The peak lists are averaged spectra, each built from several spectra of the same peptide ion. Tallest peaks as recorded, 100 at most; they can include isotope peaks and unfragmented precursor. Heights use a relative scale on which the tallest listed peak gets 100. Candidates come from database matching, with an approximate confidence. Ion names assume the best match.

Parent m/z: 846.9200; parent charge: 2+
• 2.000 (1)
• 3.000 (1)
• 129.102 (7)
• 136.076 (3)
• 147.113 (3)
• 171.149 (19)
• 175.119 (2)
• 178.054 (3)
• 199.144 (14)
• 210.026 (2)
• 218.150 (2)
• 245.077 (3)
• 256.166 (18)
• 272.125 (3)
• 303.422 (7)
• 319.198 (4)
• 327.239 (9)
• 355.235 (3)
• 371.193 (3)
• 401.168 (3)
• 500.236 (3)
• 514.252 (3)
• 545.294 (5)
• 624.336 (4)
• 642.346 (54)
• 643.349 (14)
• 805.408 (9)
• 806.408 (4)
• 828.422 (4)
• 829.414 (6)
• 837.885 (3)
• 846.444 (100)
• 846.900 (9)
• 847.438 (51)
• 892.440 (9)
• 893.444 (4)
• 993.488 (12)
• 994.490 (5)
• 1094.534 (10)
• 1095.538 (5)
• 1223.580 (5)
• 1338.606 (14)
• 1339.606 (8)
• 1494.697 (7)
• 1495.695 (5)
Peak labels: y(1) +K = 147.11; y(2) +A = 218.15; y(3) +T = 319.20; y(5) +PE = 545.29; y(6) +P = 642.35; y(7) +Y = 805.41; y(8) +S = 892.44; y(9) +T = 993.49; y(10) +T = 1094.53; y(11) +E = 1223.58; y(12) +D = 1338.61; y(14) +GV = 1494.70; b(2) +VV = 199.14; b(3) +G = 256.17; b(4) +V = 355.24; y(1)-H2O = 129.10; y(6)-H2O = 624.34; a(2) = 171.15; a(4) = 327.24; int DE = 245.08; int GVD = 272.13; int VGVD = 371.19; int GVDE = 401.17; immonium Y = 136.08; y(6)+i = 643.35; y(7)+i = 806.41; y(8)+i = 893.44; y(9)+i = 994.49; y(10)+i = 1095.54; y(12)+i = 1339.61; y(14)+i = 1495.70
Top candidate: VVGVDETTSYPPETAK, probability 99%
Modifications: none
Bond coverage: 13 of 15
Residues the ladder does not order: P12-E13

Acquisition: Species of origin: Escherichia coli. Fragmentation by HCD.